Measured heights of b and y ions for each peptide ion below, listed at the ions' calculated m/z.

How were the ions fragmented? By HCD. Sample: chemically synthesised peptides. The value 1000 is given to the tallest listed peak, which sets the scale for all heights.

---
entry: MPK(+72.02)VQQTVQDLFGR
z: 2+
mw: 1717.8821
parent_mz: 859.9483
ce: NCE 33
mz_values: [175.119,229.101,232.140,379.209,429.217,492.293,528.285,607.320,656.344,735.378,745.902,784.402,794.428,834.447,885.450,935.495,984.518,1063.553,1191.612,1227.604,1290.680,1490.796,1587.849]
intensity_values: [45,44,124,115,1000,277,253,118,56,170,12,39,299,177,19,403,10,388,830,14,705,233,37]
annotation: ["y1+","b2+","y2+","y3+","b3+","y4+","b4+","y5+","b5+","y6+","y12++","b6+","y13++","y7+","b7+","y8+","b8+","y9+","y10+","b10+","y11+","y12+","y13+"]

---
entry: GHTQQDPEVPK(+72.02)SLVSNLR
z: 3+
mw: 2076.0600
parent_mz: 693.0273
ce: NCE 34
mz_values: [175.119,195.088,288.203,296.135,334.143,382.670,402.246,424.194,447.191,489.278,494.793,496.725,543.319,552.253,588.346,667.279,701.430,764.332,788.462,893.375,988.579,992.443,1085.631,1184.700]
intensity_values: [70,66,19,57,35,41,39,57,31,187,14,16,610,80,221,366,147,27,619,392,199,262,1000,35]
annotation: ["y1+","b2+","y2+","b3+","b6++","b7++","y3+","b4+","b8++","y4+","y8++","b9++","y9++","b5+","y5+","b6+","y6+","b7+","y7+","b8+","y8+","b9+","y9+","y10+"]

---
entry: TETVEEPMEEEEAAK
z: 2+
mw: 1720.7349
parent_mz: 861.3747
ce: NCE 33
mz_values: [147.113,218.150,231.098,289.187,332.145,418.230,431.214,517.229,547.272,560.256,676.315,689.299,695.806,805.357,936.398,1033.451,1162.493,1291.536,1390.604,1491.652]
intensity_values: [38,41,473,51,298,98,53,92,95,32,97,16,4,88,57,1000,248,370,104,89]
annotation: ["y1+","y2+","b2+","y3+","b3+","y4+","b4+","y9++","y5+","b5+","y6+","b6+","y12++","y7+","y8+","y9+","y10+","y11+","y12+","y13+"]

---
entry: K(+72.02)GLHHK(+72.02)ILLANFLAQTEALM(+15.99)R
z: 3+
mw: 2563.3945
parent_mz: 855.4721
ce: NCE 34
mz_values: [175.119,258.145,423.235,479.777,536.319,592.861,628.380,635.318,685.401,736.366,758.935,845.463,864.424,935.461,958.547,1048.546,1071.631,1184.715,1255.752]
intensity_values: [614,157,619,702,1000,505,483,159,771,286,503,290,299,513,275,298,228,258,155]
annotation: ["y1+","b2+","b6++","b7++","b8++","b9++","b10++","y5+","b11++","y6+","b12++","b6+","y7+","y8+","b7+","y9+","b8+","b9+","b10+"]

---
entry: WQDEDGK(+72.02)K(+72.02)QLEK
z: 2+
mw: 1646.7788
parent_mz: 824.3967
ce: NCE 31
mz_values: [147.113,276.155,315.145,389.239,430.172,466.193,517.298,609.814,674.242,717.414,731.263,731.357,917.530,931.379,974.552,1089.579,1131.495,1218.621,1333.648,1372.638,1461.707,1501.681]
intensity_values: [511,299,1000,303,107,39,324,14,11,489,34,3,66,31,437,305,12,263,626,5,97,26]
annotation: ["y1+","y2+","b2+","y3+","b3+","b7++","y4+","y9++","b5+","y5+","b6+","y11++","y6+","b7+","y7+","y8+","b8+","y9+","y10+","b10+","y11+","b11+"]

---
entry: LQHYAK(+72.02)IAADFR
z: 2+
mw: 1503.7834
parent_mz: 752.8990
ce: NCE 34
mz_values: [175.119,242.150,322.187,379.209,437.214,508.251,542.272,579.289,613.309,632.328,692.373,813.425,892.489,926.509,963.526,997.547,1126.589,1183.611,1263.648]
intensity_values: [278,66,1000,359,29,36,69,175,67,282,201,70,236,37,703,14,759,35,303]
annotation: ["y1+","b2+","y2+","b3+","y3+","y4+","b4+","y5+","b5+","y10++","y6+","b6+","y7+","b7+","y8+","b8+","y9+","b10+","y10+"]

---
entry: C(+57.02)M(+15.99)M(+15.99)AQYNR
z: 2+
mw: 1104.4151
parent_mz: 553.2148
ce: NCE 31
mz_values: [175.119,289.162,290.646,399.682,452.225,473.199,580.284,651.321,798.356,945.392]
intensity_values: [367,308,13,48,699,95,575,1000,634,39]
annotation: ["y1+","y2+","y4++","y6++","y3+","y7++","y4+","y5+","y6+","y7+"]

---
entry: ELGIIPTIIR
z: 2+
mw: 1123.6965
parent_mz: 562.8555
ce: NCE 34
mz_values: [175.119,243.134,288.203,300.155,300.197,356.739,401.287,413.239,502.335,599.388,712.472,825.556,882.577]
intensity_values: [179,88,38,165,69,9,19,68,30,1000,414,56,464]
annotation: ["y1+","b2+","y2+","b3+","y5++","y6++","y3+","b4+","y4+","y5+","y6+","y7+","y8+"]

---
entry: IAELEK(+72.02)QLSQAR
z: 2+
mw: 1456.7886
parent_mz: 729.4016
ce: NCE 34
mz_values: [175.119,185.128,246.156,314.171,374.215,427.255,451.756,461.247,516.278,556.298,572.820,574.331,637.341,702.389,756.414,884.472,902.505,997.556,1031.548,1144.632,1273.675,1344.712]
intensity_values: [170,598,180,613,181,83,73,666,19,41,33,504,7,788,44,61,946,22,1000,550,393,196]
annotation: ["y1+","b2+","y2+","b3+","y3+","b4+","y7++","y4+","y8++","b5+","y9++","y5+","y10++","y6+","b6+","b7+","y7+","b8+","y8+","y9+","y10+","y11+"]